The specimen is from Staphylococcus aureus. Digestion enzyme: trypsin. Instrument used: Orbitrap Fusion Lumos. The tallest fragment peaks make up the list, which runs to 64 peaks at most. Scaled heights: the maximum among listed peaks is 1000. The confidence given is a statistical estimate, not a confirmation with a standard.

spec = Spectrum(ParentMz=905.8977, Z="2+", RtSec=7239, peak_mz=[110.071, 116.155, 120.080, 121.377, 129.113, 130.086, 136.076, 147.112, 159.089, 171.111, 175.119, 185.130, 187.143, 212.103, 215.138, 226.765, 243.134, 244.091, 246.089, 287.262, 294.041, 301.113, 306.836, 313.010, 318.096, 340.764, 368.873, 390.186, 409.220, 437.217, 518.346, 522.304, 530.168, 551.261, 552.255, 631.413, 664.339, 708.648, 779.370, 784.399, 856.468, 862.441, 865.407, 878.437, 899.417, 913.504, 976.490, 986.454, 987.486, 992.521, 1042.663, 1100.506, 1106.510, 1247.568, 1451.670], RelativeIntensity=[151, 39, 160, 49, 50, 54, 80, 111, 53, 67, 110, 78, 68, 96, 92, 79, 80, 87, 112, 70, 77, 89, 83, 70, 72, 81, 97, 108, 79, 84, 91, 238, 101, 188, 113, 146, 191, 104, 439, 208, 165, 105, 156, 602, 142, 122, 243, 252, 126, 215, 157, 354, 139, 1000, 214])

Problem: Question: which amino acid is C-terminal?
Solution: Arginine, i.e. R.

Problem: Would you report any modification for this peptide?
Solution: No, nothing to report.

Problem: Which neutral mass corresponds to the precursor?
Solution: Evaluating 2 × (m/z − 1.00728) gives 1809.781 Da.

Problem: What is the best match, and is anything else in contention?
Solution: {"MNNGFFNSDFDSIFR": "99%"}

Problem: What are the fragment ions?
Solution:
120.080  immonium F
129.113  immonium R
175.119  y1
246.089  b2
522.304  y4
784.399  y6
899.417  y7
986.454  y8
1100.506  y9
1247.568  y10
1451.670  y12

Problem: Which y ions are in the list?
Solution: y1, y4, y6, y7, y8, y9, y10 and y12.